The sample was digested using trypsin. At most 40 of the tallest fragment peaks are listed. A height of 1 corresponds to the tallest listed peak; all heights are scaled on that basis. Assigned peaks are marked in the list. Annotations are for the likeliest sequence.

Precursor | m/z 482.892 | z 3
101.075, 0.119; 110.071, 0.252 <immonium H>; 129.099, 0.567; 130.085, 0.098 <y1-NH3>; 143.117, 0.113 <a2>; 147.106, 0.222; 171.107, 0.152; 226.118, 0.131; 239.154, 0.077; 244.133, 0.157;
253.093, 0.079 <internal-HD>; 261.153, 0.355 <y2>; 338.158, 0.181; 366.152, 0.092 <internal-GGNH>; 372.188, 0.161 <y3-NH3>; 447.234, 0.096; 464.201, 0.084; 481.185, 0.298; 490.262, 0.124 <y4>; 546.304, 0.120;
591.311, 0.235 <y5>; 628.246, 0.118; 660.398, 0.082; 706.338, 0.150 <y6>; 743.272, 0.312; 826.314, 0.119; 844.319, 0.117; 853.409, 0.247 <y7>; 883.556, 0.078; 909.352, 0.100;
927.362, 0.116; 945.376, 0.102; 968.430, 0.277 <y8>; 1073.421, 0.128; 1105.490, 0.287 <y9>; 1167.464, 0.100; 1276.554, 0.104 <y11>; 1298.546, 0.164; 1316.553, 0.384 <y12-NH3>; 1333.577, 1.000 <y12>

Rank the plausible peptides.
LGGNHDFDTTQNK
Est. probability: 99%

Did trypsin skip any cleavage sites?
None present.